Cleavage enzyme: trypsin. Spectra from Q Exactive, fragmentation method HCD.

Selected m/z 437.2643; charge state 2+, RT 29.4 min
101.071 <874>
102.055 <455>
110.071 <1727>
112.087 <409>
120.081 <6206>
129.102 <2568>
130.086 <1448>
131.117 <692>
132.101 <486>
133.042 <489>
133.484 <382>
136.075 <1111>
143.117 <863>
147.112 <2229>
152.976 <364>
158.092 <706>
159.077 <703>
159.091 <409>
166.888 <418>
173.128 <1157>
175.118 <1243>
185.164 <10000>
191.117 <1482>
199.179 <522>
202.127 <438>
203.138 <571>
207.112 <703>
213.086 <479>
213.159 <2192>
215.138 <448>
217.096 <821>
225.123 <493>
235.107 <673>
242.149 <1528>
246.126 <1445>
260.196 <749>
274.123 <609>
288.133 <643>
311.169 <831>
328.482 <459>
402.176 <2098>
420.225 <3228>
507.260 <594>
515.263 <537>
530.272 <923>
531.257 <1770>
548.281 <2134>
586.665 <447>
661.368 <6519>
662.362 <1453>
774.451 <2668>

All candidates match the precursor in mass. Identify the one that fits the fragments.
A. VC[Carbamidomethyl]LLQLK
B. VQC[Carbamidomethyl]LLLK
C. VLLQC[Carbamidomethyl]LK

C. b and y ions matched in the spectrum: 3 for A, 3 for B and 7 for C.

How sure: 99%
Ion assignments:
m/z 185.164: a2
m/z 661.368: y5
m/z 420.225: y3
m/z 774.451: y6
m/z 129.102: y1-H2O
m/z 147.112: y1
m/z 213.159: b2
m/z 548.281: y4
m/z 402.176: int(LQC[Carbamidomethyl])
m/z 531.257: y4-NH3
m/z 242.149: int(LQ)
m/z 130.086: y1-NH3
m/z 246.126: int(C[Carbamidomethyl]L-CO)
m/z 530.272: y4-H2O
m/z 101.071: immonium Q
m/z 260.196: y2
m/z 274.123: int(C[Carbamidomethyl]L)
m/z 515.263: int(LLQC[Carbamidomethyl])
m/z 133.042: immonium C(cam)